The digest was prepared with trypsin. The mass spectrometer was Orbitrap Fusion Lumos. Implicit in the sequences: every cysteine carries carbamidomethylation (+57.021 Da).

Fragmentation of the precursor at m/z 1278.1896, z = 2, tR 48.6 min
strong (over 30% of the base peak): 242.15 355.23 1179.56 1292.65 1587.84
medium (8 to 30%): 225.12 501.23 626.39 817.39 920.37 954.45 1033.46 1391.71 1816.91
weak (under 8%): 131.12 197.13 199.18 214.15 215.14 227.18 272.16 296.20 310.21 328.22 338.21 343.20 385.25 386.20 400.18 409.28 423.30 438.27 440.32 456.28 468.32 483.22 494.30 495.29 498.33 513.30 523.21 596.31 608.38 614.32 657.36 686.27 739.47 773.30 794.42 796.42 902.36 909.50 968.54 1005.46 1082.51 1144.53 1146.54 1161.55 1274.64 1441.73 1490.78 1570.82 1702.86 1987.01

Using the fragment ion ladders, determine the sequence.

Precursor record: m/z 1278.1896 | charge 2+ | neutral mass 2554.365 Da.

The y series is read from the C-terminus and starts from water plus a proton (19.018):
y? 494.30: +475.28 = residues not identified by this step
y? 657.36: +163.06 = Y
y? 817.39: +160.03 = C(+57.02)
y? 954.45: +137.06 = H
y? 1082.51: +128.06 = Q
y? 1179.56: +97.05 = P
y? 1292.65: +113.09 = L/I
y? 1391.71: +99.06 = V
y? 1490.78: +99.07 = V
y? 1587.84: +97.06 = P
y? 1702.86: +115.02 = D
y? 1816.91: +114.05 = N
y? 1987.01: +170.10 = a gap, perhaps A + V, or G + L/I
Final y -> MH+: 568.36 = residues not identified by this step

b series (read from the N-terminus; start 1.007, a proton):
b2 242.15: +241.14 = a gap, perhaps L/I + Q
b3 355.23: +113.08 = L/I
b4 468.32: +113.09 = L/I
b6 626.39: +158.07 = a gap, perhaps A + S, or G + T
b7 739.47: +113.08 = L/I
b9 968.54: +229.07 = a gap, perhaps D + N

From b 468.32, y 1987.01 and the neutral mass: 101.05 = T
From b 626.39, y 1987.01 and the neutral mass: 57.02 = G

Combined: [241.14]LLTGLNDPVVLPQHCY[475.28]. These steps give only the mass of each gap. Mass does not tell L from I, so L stands for either.

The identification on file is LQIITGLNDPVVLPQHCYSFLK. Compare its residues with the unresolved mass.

241.14 = LQ (calculated 241.143)
475.28 = SFLK (calculated 475.279)
Its calculated mass is 2554.362 Da, and the precursor gives 2554.365.

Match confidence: 0.99
Assignments: 197.13 is internal-PV | 199.18 is internal-II-CO | 214.15 is a2 | 215.14 is internal-IT | 225.12 is b2-NH3 | 227.18 is internal-II | 242.15 is b2 | 272.16 is internal-ITG | 296.20 is internal-PVV | 310.21 is internal-VLP | 328.22 is internal-IIT | 338.21 is b3-NH3 | 355.23 is b3 | 385.25 is internal-IITG | 386.20 is internal-TGLN | 400.18 is internal-GLND | 409.28 is internal-PVVL | 438.27 is internal-VLPQ | 440.32 is a4 | 456.28 is internal-QIIT | 468.32 is b4 | 494.30 is y4 | 523.21 is internal-PQHC | 608.38 is b6-H2O | 626.39 is b6 | 657.36 is y5 | 686.27 is internal-PQHCY | 739.47 is b7 | 773.30 is internal-PQHCYS | 794.42 is y13(2+) | 817.39 is y6 | 954.45 is y7 | 968.54 is b9 | 1082.51 is y8 | 1161.55 is y9-H2O | 1179.56 is y9 | 1274.64 is y10-H2O | 1292.65 is y10 | 1391.71 is y11 | 1490.78 is y12 | 1570.82 is y13-NH3 | 1587.84 is y13 | 1702.86 is y14 | 1816.91 is y15 | 1987.01 is y17